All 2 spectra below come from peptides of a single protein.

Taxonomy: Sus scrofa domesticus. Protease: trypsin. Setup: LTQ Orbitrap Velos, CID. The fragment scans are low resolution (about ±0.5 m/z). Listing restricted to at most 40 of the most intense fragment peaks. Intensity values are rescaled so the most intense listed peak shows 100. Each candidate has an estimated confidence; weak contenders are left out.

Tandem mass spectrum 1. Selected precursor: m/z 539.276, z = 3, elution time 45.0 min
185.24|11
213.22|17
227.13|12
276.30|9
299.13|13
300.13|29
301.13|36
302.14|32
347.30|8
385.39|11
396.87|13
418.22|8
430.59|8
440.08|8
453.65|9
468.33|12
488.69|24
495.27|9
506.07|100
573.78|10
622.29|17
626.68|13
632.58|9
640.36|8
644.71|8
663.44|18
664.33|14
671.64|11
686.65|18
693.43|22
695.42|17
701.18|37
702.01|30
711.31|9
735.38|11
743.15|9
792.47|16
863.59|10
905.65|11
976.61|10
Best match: LIIHADELAQM(+15.99)W(+31.99)K
P(correct): 90%
Ion assignments: b_2 227.13, y_2-H2O 347.30, b_7²⁺ 396.87, b_8²⁺ 453.65, y_7-H2O²⁺ 468.33, b_9²⁺ 488.69, y_3-NH3 495.27, y_4-H2O 622.29, b_11²⁺ 626.68, y_4 640.36, b_6 663.44, y_5-H2O 693.43, y_11²⁺ 695.42, y_5 711.31, b_12²⁺ 735.38, y_12-H2O²⁺ 743.15, b_7 792.47, b_8 905.65, b_9 976.61

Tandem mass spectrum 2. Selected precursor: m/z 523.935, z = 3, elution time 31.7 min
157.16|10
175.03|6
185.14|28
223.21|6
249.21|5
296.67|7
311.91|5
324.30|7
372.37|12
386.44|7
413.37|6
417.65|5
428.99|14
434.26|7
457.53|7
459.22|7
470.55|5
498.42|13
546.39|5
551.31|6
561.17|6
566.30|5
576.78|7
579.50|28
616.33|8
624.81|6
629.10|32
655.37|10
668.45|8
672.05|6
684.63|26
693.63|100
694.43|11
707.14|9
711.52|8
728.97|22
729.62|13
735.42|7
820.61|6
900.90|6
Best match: IAEVDGEISASHVSR
P(correct): 99%
Ion assignments: a_2 or y_1-H2O 157.16, y_1 175.03, b_2 185.14, y_7²⁺ 372.37, b_4 413.37, y_8²⁺ 428.99, y_4 498.42, y_11²⁺ 579.50, y_12²⁺ 629.10, y_13²⁺ 693.63, y_14²⁺ 728.97

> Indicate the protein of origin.
Rhophilin associated tail protein 1 (ROPN1, I3LT05).

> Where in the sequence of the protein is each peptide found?
LIIHADELAQMWK (83-95), IAEVDGEISASHVSR (168-182).

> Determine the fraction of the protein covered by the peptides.
13% of the sequence (28 out of 212 residues).